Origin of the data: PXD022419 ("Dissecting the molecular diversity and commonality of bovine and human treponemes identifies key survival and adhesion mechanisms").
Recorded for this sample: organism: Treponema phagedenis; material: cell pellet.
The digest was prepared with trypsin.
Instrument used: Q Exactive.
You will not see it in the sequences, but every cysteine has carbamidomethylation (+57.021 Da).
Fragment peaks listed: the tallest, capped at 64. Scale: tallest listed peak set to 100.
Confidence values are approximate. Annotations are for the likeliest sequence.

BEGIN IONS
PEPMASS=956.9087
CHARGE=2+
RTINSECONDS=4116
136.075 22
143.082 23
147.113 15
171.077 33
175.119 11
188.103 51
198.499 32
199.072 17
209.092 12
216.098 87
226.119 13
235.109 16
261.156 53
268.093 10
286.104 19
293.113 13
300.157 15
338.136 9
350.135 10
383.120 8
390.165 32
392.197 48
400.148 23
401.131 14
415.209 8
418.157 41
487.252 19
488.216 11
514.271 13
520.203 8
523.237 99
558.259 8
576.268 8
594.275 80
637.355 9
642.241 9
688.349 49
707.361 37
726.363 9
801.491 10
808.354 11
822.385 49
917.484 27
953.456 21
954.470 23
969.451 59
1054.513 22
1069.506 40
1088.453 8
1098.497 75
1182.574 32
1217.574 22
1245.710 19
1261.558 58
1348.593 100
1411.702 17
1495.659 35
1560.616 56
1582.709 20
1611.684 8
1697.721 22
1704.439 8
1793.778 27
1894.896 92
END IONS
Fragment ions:
147.113 y1 +K
261.156 y2 +N
392.197 y3 +M
523.237 y4 +M
594.275 y5 +A
707.361 y6 +L
822.385 y7 +D
969.451 y8 +F
1098.497 y9 +E
1261.558 y10 +Y
1348.593 y11 +S
1495.659 y12 +F
1697.721 y14 +SD
216.098 b2 +NT
418.157 b4 +SD
199.072 b2-NH3
286.104 b3-NH3
400.148 b4-H2O
401.131 b4-NH3
188.103 a2
390.165 a4
235.109 int. FS
293.113 int. YE
300.157 int. DLA
350.135 int. SDF
136.075 immonium Y
Rank 1: NTSDFSYEFDLAMMNK
Assignment confidence: 99%
Close rivals: none in contention
Modified residues: none | Elemental formula: C83H121N19O29S2 | Monoisotopic mass: 1911.8019 Da | Precursor mass error: +0.5 ppm | Backbone bonds with an ion: 13 of 15 | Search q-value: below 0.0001 | Protein match: Phosphopantetheine adenylyltransferase (coaD, A0A0B7GTR9) | Position in protein: 91-106 | Measured neutral mass: 1911.803 Da
Looks chimeric with: VIFGDNVFIAPDCGFYTAGHPMDVAR, charge 3, m/z 957.12; its peaks: y1 175.119, y6 688.349, y10 1054.513, y11 1217.574, y16 1793.778